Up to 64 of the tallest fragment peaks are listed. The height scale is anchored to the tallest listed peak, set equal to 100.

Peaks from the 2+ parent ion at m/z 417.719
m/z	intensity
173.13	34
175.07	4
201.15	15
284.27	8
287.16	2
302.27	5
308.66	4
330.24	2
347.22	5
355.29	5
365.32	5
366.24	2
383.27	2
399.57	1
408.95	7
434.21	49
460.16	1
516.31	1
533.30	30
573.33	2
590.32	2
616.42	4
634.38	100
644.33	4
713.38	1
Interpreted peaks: a2 at 173.13, y1 at 175.07, b2 at 201.15, b3-H2O at 284.27, b3 at 302.27, y6-H2O++ at 308.66, y3-NH3 at 330.24, y3 at 347.22, y7-H2O++ at 365.32, b4-H2O at 383.27, prec-H2O++ at 408.95, y4 at 434.21, y5-NH3 at 516.31, y5 at 533.30, y6-H2O at 616.42, y6 at 634.38
Top hit: SLTVSGDR
Estimated confidence: almost certain, 99%
Molecular formula: C33H59N11O14 | Theoretical neutral mass: 833.4243 Da | Bond coverage: 5 of 7 | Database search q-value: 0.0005 | Residues whose order the peaks leave open: S1-L2, G6-D7

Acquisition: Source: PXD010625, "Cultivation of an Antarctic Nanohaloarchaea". Conditions of this sample: run type: fraction series; organism: Candidatus Nanohaloarchaeum antarcticus with Halorubrum lacusprofundi (enrichment co-culture); material: cells (whole cell protein extract); extract: SDS-PAGE gel slice, in-gel trypsin digest; fraction: gel slice 175-315 kDa. The proteins were cleaved with trypsin. Tandem mass spectra were obtained on Orbitrap Fusion Lumos. Low-resolution MS/MS; allow 0.5 m/z on fragment masses.